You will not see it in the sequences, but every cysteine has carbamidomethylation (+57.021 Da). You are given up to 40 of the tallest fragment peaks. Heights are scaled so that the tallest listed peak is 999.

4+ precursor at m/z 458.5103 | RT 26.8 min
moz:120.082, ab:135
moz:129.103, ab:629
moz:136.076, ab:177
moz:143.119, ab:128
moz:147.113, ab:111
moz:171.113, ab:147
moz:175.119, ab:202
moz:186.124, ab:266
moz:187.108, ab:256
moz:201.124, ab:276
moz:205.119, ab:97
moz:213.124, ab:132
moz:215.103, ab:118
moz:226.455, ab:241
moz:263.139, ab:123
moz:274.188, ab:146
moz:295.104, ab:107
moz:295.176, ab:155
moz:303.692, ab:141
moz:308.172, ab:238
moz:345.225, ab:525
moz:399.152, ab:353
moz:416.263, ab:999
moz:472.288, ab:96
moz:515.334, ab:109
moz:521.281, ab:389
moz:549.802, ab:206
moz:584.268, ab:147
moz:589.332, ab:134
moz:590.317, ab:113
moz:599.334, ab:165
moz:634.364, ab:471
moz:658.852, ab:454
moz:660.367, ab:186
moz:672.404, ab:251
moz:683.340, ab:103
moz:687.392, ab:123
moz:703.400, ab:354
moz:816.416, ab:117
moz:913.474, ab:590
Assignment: LGHVNLVGKPGEDVAAVR
Conf.: 0.99
Formula: C80H135N25O24
Bond coverage: 12 of 17
Precursor neutral mass: 1830.012 Da
Order not fixed by the main ion series: L1-G2, V4-N5, G8-K9, G11-D13
Fragment annotation: {"416.263": "y(4)", "913.474": "y(9)", "345.225": "y(3)", "634.364": "b(6)", "658.852": "b(13)++", "521.281": "b(5)", "399.152": "internal-PGED", "186.124": "internal-GK", "187.108": "internal-DV-CO", "308.172": "b(3)", "549.802": "y(11)++", "175.119": "y(1)", "599.334": "y(12)++", "171.113": "b(2)", "274.188": "y(2)", "143.119": "a(2)", "215.103": "internal-DV", "816.416": "y(8)", "515.334": "y(5)"}

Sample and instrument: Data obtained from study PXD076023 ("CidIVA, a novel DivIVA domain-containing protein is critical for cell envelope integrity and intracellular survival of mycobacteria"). Sample conditions: organism: Mycobacterium smegmatis; material: cell lysate immunoprecipitate; treatment: anti-FLAG pull-down; time: 12 h growth. The sample was digested using trypsin. MS instrument: orbitrap | fragmentation: HCD.